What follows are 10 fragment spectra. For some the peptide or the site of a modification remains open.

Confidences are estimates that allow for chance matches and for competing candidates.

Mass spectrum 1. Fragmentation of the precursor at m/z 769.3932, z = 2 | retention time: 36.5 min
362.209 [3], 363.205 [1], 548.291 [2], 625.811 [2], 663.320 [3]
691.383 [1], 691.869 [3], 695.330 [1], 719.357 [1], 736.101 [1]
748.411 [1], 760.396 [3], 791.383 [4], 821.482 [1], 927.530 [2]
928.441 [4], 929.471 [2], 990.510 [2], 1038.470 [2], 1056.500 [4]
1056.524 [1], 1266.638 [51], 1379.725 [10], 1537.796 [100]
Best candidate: none found

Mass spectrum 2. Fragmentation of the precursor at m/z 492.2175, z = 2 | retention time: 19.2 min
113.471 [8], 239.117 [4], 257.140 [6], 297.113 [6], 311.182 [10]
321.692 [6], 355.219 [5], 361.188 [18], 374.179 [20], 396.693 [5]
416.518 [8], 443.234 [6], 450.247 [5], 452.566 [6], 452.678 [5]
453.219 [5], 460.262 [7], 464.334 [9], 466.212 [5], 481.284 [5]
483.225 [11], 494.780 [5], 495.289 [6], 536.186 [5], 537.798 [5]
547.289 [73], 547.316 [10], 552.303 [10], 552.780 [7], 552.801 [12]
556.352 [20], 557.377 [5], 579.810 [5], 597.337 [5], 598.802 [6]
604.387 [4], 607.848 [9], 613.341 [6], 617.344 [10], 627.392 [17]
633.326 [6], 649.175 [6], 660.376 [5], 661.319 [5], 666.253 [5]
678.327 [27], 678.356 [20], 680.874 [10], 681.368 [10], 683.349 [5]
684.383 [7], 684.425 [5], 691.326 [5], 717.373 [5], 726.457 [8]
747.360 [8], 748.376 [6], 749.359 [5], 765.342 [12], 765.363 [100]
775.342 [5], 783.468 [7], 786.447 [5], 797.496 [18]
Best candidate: SMSMSVGER - toss-up
Peaks accounted for: 361.188 -> y3; 374.179 -> y7-H2O²⁺; 547.289 -> y5; 678.327 -> y6; 747.360 -> y7-H2O; 765.363 -> y7

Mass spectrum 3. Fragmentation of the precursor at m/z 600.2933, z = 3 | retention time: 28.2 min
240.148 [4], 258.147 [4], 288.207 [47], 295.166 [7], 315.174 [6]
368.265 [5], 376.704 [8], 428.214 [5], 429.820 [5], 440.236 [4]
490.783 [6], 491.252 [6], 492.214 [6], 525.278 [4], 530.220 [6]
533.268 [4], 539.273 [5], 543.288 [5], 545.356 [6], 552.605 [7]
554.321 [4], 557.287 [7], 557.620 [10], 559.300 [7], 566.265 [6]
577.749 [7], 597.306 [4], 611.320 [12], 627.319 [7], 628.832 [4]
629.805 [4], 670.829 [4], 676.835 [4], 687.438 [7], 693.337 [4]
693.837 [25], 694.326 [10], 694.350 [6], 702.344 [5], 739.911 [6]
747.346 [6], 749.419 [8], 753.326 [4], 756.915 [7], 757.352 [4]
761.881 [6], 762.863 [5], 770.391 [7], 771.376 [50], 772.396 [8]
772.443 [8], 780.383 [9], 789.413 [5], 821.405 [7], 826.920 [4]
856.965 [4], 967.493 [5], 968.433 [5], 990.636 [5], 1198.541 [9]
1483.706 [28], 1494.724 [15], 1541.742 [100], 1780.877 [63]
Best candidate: EKGVEFEYREEDLR - long shot
Peaks accounted for: 258.147 -> b2; 288.207 -> y2; 315.174 -> b3; 525.278 -> b5-H2O; 543.288 -> b5; 557.287 -> y13³⁺; 557.620 -> y13³⁺+i; 747.346 -> b12-H2O²⁺; 762.863 -> y12-NH3²⁺; 771.376 -> y12²⁺; 1541.742 -> y12

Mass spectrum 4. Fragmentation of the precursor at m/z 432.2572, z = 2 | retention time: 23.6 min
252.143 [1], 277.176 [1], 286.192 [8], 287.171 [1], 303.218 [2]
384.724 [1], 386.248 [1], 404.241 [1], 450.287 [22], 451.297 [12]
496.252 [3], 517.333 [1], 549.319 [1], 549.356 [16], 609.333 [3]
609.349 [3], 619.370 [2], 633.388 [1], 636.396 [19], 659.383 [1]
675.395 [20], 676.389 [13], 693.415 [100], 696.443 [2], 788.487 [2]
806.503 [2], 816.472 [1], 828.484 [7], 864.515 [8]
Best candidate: GLGSVFKR - very likely
Peaks accounted for: 286.192 -> y2-NH3; 303.218 -> y2; 450.287 -> y3; 549.356 -> y4; 619.370 -> y5-NH3; 636.396 -> y5; 675.395 -> y6-H2O; 676.389 -> y6-NH3; 693.415 -> y6; 788.487 -> y7-H2O; 806.503 -> y7

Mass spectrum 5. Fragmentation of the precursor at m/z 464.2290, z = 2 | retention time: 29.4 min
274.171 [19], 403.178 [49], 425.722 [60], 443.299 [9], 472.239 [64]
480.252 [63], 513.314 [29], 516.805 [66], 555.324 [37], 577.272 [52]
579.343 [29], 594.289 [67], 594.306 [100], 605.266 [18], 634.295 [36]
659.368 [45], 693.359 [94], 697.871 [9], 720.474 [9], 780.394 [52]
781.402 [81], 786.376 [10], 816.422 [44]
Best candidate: FSVNGEFK - very likely
Peaks accounted for: 480.252 -> y4; 577.272 -> y5-NH3; 594.289 -> y5; 634.295 -> b6; 693.359 -> y6; 780.394 -> y7

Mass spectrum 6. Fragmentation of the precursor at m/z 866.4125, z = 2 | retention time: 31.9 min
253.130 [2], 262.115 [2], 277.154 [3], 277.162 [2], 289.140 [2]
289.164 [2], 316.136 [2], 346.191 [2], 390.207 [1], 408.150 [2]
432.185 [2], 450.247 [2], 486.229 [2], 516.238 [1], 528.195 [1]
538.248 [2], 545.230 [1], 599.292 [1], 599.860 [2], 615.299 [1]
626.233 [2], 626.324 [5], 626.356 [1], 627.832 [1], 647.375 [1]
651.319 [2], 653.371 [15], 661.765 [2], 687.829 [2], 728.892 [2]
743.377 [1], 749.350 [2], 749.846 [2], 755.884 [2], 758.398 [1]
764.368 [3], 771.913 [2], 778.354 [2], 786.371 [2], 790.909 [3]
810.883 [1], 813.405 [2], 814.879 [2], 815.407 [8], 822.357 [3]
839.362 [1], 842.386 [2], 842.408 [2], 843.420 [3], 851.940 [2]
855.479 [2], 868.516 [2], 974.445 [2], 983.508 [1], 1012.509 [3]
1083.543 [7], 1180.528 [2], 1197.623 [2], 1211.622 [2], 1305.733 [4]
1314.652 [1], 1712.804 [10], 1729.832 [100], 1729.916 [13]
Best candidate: not identified

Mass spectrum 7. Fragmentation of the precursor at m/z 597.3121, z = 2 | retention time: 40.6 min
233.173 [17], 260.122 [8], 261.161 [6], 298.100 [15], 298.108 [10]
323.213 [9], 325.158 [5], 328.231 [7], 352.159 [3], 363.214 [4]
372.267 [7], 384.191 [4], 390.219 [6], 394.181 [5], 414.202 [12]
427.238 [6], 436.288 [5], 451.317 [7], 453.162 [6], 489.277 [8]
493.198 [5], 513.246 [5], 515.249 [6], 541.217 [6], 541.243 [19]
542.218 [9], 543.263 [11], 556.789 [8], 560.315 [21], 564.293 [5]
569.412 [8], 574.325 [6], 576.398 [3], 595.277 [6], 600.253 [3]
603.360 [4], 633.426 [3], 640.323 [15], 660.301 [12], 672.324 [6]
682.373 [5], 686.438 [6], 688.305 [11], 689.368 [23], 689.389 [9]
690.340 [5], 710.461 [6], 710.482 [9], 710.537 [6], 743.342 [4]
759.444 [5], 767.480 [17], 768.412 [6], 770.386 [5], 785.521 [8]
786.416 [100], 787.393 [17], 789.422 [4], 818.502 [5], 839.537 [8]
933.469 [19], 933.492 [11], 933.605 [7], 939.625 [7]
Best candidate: unassigned

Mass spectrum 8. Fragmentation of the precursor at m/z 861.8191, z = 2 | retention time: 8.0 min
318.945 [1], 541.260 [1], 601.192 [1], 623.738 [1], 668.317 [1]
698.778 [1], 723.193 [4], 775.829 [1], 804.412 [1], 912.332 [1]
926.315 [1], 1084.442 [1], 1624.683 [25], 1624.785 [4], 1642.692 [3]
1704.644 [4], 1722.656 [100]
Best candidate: none found

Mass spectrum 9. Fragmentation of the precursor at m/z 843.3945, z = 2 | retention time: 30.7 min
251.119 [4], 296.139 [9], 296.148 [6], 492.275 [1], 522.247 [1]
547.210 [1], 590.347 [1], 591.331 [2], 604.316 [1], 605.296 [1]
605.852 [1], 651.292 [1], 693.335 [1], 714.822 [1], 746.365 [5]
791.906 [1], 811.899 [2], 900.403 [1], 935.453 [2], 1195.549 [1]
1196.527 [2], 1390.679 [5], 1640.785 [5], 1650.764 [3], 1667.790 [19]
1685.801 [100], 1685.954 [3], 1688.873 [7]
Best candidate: no confident match

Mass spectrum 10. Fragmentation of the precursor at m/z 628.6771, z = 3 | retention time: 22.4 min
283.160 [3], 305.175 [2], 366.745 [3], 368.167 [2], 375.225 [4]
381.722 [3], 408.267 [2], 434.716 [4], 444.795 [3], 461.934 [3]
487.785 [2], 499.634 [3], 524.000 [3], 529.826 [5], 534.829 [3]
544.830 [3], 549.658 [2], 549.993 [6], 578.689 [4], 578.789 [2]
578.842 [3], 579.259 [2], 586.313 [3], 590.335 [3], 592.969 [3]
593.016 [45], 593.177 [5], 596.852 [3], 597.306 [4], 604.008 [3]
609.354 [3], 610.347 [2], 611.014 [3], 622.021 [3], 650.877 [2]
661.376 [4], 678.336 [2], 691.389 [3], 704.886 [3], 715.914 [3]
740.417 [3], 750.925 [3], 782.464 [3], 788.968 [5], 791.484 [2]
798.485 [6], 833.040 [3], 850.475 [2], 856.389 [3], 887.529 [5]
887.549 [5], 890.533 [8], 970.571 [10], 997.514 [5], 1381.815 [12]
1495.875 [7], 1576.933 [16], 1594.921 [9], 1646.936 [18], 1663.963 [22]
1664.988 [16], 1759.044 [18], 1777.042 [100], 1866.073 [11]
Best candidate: unidentified

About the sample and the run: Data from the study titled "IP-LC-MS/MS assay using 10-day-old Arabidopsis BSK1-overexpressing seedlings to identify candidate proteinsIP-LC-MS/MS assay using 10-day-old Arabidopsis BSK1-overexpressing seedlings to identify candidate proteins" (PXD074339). The biological source of the sample is Arabidopsis thaliana. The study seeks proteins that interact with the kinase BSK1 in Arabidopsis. Seedling proteins extracted in sucrose/Tris buffer, anti-GFP magnetic bead immunoprecipitation, DTT reduction, iodoacetamide alkylation, trypsin digestion; Easy-nLC 1200 coupled to timsTOF Pro LC-MS/MS. Peptides were generated by digestion with trypsin. Setup: timsTOF Pro, CID.